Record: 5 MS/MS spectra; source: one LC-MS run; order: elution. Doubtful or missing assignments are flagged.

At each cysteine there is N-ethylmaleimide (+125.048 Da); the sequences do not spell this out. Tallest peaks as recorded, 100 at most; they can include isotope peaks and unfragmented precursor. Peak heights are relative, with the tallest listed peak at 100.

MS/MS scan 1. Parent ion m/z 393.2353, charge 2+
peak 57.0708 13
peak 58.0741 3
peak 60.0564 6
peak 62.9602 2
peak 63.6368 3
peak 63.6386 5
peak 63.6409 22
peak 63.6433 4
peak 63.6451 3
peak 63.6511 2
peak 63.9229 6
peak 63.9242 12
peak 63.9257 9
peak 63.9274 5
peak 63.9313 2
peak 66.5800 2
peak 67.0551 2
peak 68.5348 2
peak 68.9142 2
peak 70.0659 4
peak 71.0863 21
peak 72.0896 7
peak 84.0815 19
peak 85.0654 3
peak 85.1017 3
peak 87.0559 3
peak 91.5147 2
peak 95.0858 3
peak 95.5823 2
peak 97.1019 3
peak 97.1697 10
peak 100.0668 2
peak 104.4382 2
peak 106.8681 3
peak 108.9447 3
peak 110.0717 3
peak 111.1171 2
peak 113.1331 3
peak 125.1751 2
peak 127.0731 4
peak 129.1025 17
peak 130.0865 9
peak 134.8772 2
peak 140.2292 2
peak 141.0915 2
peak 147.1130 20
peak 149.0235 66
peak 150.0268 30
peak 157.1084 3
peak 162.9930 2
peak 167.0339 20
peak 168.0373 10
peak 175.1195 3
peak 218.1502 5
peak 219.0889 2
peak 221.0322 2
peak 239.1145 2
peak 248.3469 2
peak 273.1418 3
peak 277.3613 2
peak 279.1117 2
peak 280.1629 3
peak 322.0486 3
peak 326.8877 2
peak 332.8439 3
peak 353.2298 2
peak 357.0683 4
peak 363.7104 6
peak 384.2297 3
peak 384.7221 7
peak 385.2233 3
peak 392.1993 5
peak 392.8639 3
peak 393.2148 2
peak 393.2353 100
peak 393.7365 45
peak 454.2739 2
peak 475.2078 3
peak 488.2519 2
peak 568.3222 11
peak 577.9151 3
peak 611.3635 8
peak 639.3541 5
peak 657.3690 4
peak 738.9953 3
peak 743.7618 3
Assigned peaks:
ion	m/z
p^2+	393.2353
p^2+ 13C	393.7365
y1	147.1130
imm(K-NH3)	84.0815
y1-H2O	129.1025
b5	568.3222
y1-NH3	130.0865
a6	611.3635
p-NH3^2+	384.7221
y2	218.1502
b6	639.3541
imm(P)	70.0659
p-H2O^2+	384.2297
imm(N)	87.0559
p-NH3^2+ 13C	385.2233
b3	353.2298
b4	454.2739
Putative IDs:
#1 RPVTNAK - 40%
#2 anything else - 60%

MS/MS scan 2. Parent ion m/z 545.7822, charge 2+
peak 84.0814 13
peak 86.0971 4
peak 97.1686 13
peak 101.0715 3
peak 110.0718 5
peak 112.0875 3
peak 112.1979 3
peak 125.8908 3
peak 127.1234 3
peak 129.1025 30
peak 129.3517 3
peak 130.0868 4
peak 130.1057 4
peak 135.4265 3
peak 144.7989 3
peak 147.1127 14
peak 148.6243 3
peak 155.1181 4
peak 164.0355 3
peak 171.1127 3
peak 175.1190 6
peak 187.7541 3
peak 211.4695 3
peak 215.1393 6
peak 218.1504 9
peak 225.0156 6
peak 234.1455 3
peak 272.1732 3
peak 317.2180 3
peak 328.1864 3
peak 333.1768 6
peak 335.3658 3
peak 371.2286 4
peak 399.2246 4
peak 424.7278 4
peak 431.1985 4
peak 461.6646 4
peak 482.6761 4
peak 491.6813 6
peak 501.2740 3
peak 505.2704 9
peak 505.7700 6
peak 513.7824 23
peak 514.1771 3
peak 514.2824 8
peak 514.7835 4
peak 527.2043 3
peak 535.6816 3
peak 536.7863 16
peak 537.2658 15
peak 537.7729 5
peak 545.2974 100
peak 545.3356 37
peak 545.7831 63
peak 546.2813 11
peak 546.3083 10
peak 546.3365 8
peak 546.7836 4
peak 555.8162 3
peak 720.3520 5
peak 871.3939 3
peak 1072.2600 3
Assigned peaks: -
Putative IDs: not identified

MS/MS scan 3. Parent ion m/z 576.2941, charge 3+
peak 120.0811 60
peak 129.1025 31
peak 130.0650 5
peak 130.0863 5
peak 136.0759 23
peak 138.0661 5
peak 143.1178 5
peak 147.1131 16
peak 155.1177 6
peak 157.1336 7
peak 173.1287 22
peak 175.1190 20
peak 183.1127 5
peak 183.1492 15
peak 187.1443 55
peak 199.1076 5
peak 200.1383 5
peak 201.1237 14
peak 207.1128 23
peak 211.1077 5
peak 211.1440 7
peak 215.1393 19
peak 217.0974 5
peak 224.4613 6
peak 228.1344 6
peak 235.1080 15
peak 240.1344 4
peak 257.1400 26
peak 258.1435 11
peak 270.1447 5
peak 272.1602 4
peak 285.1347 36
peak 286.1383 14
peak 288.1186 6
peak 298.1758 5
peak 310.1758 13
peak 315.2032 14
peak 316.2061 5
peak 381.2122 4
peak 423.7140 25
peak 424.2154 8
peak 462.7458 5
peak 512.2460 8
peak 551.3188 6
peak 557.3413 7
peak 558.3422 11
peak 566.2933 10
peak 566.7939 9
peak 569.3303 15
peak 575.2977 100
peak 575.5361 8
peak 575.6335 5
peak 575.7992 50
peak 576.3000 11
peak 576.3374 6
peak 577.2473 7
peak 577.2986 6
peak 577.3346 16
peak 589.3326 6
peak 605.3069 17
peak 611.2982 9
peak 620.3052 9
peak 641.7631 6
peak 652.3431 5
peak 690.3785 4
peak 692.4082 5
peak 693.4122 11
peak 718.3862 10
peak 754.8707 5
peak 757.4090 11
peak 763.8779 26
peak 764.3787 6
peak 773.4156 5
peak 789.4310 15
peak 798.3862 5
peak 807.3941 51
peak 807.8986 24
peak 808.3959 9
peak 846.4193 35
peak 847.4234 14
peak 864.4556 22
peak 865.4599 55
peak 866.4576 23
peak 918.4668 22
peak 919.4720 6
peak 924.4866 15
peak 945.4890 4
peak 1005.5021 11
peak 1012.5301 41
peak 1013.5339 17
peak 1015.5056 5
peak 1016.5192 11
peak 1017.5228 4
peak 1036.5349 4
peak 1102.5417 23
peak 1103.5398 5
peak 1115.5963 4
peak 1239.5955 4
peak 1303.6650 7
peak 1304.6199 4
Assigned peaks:
ion	m/z
imm(F)	120.0811
y14^2+	807.3941
y1-H2O	129.1025
y13^2+	763.8779
y14^2+ 13C	807.8986
imm(Y)	136.0759
y9	1102.5417
a2	173.1287
y1	147.1131
b2	201.1237
y2	310.1758
y10^2+	620.3052
y10-H2O^2+	611.2982
y14^2+ 13C2	808.3959
y13^2+ 13C	764.3787
y1-NH3	130.0863
y9 13C	1103.5398
b3-H2O	270.1447
y8	1015.5056
y14-H2O^2+	798.3862
b2-H2O	183.1127
y13-H2O^2+	754.8707
y10	1239.5955
b12	1304.6199
Putative IDs:
#1 ISSSLHSSTFQELYK - 90%
PTMs: none
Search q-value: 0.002
Probably mixed in: FSEALANSWK/2 at m/z 576.79, with b2 235.1080, y5 605.3069, y6 718.3862, y7 789.4310, y8 918.4668, y9 1005.5021

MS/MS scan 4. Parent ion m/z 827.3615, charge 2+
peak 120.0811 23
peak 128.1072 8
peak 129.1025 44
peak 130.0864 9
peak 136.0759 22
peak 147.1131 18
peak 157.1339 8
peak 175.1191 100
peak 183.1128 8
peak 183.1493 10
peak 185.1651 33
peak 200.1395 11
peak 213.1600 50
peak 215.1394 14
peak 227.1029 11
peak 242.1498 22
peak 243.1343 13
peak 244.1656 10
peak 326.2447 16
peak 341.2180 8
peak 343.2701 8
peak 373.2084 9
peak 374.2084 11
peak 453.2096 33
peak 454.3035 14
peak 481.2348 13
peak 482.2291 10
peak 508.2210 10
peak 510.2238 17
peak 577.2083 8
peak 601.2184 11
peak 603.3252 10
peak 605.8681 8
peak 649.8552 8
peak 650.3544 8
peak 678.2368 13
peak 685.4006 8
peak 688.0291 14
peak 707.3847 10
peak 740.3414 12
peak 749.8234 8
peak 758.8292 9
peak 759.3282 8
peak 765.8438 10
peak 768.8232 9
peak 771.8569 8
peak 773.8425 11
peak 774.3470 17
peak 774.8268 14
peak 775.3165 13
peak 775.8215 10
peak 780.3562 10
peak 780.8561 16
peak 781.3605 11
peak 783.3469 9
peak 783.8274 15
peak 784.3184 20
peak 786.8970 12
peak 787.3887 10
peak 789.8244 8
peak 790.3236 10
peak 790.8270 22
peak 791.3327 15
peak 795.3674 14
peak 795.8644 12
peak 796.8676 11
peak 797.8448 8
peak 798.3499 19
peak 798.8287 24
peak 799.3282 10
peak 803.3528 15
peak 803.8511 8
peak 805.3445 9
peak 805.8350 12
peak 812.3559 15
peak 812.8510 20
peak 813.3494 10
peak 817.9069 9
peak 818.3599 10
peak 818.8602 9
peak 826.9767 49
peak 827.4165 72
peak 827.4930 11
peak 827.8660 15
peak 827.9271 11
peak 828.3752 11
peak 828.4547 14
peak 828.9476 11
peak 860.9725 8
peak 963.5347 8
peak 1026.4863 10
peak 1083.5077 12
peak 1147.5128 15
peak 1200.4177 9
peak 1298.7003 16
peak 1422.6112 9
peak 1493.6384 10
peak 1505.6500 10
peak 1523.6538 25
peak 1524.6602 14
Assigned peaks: -
Putative IDs: unknown

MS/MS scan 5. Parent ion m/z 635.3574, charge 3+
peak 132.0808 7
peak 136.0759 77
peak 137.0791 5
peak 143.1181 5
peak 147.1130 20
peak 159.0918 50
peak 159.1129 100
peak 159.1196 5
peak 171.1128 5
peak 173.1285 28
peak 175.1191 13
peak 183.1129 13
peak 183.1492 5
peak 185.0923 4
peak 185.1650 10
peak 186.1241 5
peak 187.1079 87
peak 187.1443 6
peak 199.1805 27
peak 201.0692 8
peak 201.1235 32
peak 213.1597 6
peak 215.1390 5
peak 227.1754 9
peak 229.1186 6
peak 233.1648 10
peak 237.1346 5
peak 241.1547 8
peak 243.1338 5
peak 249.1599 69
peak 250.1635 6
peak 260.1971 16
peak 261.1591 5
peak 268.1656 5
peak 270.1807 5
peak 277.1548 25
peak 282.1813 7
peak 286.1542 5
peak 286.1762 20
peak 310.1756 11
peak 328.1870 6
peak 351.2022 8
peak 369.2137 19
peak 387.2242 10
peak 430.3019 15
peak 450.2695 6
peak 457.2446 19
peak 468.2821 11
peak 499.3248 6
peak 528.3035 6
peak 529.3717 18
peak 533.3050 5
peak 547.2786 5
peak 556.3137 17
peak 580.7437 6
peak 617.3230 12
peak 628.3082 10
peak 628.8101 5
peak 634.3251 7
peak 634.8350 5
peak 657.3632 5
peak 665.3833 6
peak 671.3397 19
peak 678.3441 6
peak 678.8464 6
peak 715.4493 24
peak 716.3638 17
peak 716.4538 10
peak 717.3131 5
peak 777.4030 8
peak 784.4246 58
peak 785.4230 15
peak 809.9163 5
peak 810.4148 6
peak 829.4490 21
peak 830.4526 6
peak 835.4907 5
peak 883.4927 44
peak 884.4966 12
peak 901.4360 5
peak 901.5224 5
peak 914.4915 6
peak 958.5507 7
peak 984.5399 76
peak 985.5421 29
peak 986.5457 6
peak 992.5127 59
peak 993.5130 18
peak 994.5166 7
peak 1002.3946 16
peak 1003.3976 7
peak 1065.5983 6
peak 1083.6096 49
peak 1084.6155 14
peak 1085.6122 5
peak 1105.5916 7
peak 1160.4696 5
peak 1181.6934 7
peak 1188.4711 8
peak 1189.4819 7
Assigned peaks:
ion	m/z
imm(Y)	136.0759
y1	147.1130
y2	260.1971
a2	233.1648
y5	665.3833
y7	835.4907
imm(Y) 13C	137.0791
b2	261.1591
Putative IDs:
#1 FIHQLLTTDGIEIYLK - 30%
#2 anything else - 70%

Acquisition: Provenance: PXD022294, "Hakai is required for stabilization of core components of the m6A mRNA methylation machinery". The sample was sourced from Drosophila melanogaster. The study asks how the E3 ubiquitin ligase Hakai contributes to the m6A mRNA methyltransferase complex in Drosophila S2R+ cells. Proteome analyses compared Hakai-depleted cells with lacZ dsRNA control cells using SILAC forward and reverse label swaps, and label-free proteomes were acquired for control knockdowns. The sample: strain: S2R+; material: cells; genotype: control knockdown (lacZ dsRNA). Protease for the digest: trypsin. Mass spectrometer Q Exactive Plus, fragmentation HCD.